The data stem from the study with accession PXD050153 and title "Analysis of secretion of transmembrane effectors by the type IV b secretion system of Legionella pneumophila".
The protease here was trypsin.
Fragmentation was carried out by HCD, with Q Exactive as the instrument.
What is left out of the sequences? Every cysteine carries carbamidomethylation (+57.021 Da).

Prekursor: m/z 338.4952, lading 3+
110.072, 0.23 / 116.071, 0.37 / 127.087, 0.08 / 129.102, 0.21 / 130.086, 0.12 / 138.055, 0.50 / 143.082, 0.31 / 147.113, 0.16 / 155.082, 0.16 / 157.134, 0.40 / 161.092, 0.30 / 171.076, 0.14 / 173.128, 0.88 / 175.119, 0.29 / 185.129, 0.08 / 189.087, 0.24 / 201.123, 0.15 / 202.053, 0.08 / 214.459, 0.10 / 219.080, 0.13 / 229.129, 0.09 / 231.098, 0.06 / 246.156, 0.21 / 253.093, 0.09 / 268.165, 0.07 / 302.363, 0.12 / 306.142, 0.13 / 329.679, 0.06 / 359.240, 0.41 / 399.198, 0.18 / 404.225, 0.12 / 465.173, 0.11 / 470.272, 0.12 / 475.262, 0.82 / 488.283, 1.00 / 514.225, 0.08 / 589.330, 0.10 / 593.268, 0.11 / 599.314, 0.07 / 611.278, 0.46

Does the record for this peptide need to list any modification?
Yes. To be listed: oxidation on M2.

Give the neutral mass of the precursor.
It is 1012.464 Da, since (m/z − 1.00728) × 3 gives that value.

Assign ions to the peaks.
imm. H at 110.072, y(1)-H2O at 129.102, y(1)-NH3 at 130.086, y(1) at 147.113, b(2)-CH4SO at 155.082, b(2) at 219.080, y(5)(2+) at 306.142, y(3) at 399.198, y(4) at 514.225, y(5)-H2O at 593.268, y(5) at 611.278

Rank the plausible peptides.
AM[Oxidation]AIPDHDK
Confidence: high

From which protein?
Type IV pilus biogenesis/stability protein PilW (C3928_07790, A0A2S6EZP3), residues 155 to 163; it is shared, with other genes numbering 1.